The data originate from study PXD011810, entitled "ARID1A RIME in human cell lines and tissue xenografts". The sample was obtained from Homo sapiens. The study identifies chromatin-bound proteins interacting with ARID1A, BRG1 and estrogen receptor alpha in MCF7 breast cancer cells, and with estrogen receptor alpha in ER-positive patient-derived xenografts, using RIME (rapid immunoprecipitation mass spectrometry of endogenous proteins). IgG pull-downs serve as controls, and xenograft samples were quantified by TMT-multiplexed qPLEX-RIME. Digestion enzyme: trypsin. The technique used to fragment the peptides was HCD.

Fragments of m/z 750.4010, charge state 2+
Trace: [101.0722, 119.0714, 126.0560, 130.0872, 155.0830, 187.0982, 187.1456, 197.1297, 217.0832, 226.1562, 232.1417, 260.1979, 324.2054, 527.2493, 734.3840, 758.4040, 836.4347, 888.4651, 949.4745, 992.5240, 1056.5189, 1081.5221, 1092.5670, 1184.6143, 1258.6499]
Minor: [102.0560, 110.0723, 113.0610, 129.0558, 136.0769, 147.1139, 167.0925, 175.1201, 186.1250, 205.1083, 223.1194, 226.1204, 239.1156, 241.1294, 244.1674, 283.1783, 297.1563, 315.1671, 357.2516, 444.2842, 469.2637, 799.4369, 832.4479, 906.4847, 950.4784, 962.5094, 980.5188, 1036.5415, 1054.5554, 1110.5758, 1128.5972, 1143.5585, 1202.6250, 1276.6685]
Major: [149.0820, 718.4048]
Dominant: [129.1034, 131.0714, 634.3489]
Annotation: 102.0560 -> immonium E | 129.1034 -> y1-H2O | 130.0872 -> y1-NH3 | 147.1139 -> y1 | 197.1297 -> b2 | 260.1979 -> y2 | 357.2516 -> y3 | 444.2842 -> y4 | 718.4048 -> precursor-CH4SO++ | 992.5240 -> b9-CH4SO | 1056.5189 -> b9 | 1143.5585 -> b10
Proposed peptides:
1. VPRENM(ox)EAISPLK - 0.90
Modifications: oxidation on M6; Theoretical neutral mass: 1498.7814 Da; Precursor error: +4.1 ppm; Bonds covered: 5 of 12; From protein: Actin-like protein 6A (ACTL6A, O96019); Protein positions: 77-89; Precursor neutral mass: 1498.787 Da